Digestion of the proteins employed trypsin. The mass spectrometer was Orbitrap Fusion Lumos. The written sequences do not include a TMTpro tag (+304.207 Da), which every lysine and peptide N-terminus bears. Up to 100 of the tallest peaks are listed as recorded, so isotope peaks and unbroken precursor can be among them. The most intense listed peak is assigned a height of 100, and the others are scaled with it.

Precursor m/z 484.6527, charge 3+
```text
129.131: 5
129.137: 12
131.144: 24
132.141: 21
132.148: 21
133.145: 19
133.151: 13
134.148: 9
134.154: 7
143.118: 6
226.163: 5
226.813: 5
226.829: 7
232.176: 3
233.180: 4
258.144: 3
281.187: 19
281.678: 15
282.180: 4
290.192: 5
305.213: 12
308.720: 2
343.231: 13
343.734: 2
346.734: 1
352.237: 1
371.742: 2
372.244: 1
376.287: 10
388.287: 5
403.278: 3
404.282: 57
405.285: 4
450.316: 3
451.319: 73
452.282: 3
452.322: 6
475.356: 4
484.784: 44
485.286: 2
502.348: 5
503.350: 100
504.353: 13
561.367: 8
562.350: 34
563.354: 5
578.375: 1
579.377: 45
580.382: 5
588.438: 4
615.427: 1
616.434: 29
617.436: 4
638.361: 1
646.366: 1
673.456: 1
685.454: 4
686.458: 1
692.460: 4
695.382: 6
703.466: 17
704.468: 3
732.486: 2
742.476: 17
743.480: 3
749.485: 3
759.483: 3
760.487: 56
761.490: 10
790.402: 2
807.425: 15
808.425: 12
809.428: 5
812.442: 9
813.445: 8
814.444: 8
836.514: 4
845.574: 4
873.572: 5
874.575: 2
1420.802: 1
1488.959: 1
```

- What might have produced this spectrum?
  VVISGLQK
P(correct): 99%

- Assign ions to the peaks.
  503.350 b2; 451.319 y1; 404.282 b1; 760.487 b5; 579.377 y2; 562.350 y2-NH3; 616.434 b3; 131.144 reporter; 132.141 reporter; 132.148 reporter; 133.145 reporter; 742.476 b5-H2O; 703.466 b4; 281.678 y2-NH3(2+); 504.353 b2 iso1; 133.151 reporter; 129.137 reporter; 305.213 cleaved tag; 761.490 b5 iso1; 376.287 a1; 134.148 reporter; 561.367 y2-H2O; 134.154 reporter; 452.322 y1 iso1; 129.131 reporter; 873.572 b6; 563.354 y2-NH3 iso1; 226.163 y1(2+); 290.192 y2(2+); 580.382 y2 iso1; 475.356 a2; 685.454 b4-H2O; 282.180 y2-NH3(2+) iso1; 692.460 y3; 836.514 y5; 617.436 b3 iso1; 588.438 a3; 405.285 b1 iso1; 845.574 a6; 743.480 b5-H2O iso1; 258.144 internal ISG; 749.485 y4; 704.468 b4 iso1; 874.575 b6 iso1; 346.734 y3(2+); 686.458 b4-H2O iso1

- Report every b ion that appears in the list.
  b1, b2, b3, b4, b5 and b6.

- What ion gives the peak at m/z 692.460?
  The ion at m/z 692.460 is y3, corresponding to the last 3 residues (LQK), charge 1+.

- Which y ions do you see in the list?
  y1, y2, y3, y4 and y5.

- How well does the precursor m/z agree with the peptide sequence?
  By calculation the m/z is 484.6529, which means an error of -0.4 ppm.